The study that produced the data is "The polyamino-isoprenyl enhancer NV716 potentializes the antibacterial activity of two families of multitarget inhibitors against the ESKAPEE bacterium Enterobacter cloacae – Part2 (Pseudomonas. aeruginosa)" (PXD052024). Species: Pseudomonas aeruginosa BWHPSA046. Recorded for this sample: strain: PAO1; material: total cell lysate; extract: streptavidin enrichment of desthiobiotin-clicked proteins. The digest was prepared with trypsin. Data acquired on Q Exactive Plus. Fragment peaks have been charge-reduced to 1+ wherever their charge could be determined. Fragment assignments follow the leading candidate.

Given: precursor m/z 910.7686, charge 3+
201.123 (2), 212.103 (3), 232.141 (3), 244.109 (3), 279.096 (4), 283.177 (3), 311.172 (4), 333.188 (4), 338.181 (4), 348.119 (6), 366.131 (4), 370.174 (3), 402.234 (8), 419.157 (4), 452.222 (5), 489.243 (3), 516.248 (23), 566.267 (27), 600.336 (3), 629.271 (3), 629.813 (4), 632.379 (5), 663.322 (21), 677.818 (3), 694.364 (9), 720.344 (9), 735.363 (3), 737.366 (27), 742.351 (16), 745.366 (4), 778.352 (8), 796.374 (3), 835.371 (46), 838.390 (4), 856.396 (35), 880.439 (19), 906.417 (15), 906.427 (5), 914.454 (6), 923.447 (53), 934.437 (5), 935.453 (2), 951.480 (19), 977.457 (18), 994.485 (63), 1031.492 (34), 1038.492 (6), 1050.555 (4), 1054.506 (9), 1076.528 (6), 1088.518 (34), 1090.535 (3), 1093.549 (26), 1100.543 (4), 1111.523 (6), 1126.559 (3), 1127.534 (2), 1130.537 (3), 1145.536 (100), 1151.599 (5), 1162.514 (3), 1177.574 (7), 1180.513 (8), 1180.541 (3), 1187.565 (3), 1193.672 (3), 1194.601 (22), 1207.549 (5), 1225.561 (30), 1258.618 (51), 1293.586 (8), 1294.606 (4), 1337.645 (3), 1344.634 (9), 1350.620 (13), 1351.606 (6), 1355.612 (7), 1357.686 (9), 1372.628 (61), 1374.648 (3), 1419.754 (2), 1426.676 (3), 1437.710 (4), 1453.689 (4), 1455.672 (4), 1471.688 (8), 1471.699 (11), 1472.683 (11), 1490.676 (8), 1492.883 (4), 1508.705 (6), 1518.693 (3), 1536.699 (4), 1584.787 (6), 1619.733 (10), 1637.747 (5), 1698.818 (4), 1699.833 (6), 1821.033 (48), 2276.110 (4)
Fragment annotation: 212.103 (int NP), 232.141 (y2), 311.172 (int GGPV), 333.188 (y3), 370.174 (int NPTG), 516.248 (y10²⁺), 629.271 (b5), 629.813 (y13²⁺), 663.322 (y6), 677.818 (b12-H2O²⁺), 742.351 (b6), 778.352 (y7), 835.371 (y8), 838.390 (b7-H2O), 856.396 (b7), 934.437 (y9), 994.485 (y20²⁺), 1031.492 (y10), 1054.506 (b9), 1088.518 (y11), 1111.523 (b10), 1127.534 (y12-H2O), 1145.536 (y12), 1207.549 (b11-H2O), 1225.561 (b11), 1258.618 (y13), 1344.634 (a12), 1355.612 (b12-NH3), 1357.686 (y14), 1372.628 (b12), 1453.689 (b13-H2O), 1471.699 (b13), 1584.787 (b14), 1698.818 (b16), 1699.833 (b16 13C)
First choice: DTQFHINPTGNFVIGGPVGDC(cam)GLTGR picked at isotope +1
ID confidence: probable, 90%
Modifications: carbamidomethylation on C21; Molecular formula: C118H181N35O38S; Calculated monoisotopic mass: 2728.3027 Da; Explained intensity: 54%; Backbone bonds with an ion: 17 of 25; From protein: S-adenosylmethionine synthase (metK, Q9I5Z0); Species: Pseudomonas aeruginosa